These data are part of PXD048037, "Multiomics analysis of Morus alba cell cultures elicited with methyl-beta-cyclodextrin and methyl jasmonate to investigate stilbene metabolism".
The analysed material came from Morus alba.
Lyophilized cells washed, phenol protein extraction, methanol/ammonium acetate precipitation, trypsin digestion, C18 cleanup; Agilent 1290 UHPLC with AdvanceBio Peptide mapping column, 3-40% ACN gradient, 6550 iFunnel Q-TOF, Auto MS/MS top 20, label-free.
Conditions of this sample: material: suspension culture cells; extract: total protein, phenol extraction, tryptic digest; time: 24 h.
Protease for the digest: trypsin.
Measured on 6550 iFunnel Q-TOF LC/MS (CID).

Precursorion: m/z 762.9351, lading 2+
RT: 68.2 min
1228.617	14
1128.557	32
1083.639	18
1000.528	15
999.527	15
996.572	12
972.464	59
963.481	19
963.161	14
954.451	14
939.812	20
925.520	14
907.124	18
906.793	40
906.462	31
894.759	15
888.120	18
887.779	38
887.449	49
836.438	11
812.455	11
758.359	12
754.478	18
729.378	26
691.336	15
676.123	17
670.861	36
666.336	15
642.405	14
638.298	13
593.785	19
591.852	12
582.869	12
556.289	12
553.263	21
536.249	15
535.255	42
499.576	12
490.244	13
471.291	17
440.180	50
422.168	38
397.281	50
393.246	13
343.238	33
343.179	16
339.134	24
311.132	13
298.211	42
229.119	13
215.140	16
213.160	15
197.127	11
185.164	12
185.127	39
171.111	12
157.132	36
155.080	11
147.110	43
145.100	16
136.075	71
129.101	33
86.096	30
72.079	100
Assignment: AILVEEWNVQPVK
How sure: highly likely
Runners-up: none in contention
Chemical formula: C71H113N17O20; Calculated mass: 1523.8348 Da; Error: +13.7 ppm; Matched intensity: 33%; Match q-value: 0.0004; Observed mass: 1523.856 Da; Order not shown by the fragments: A1-I2, E6-V9, P11-V12
Identified fragments: {"147.110": "y1", "343.238": "y3", "471.291": "y4", "999.527": "y8", "1128.557": "y9", "670.861": "y11²⁺", "185.127": "b2", "298.211": "b3", "397.281": "b4", "129.101": "y1-H2O", "157.132": "a2", "72.079": "imm V", "86.096": "imm L/I", "1000.528": "y8 isotope"}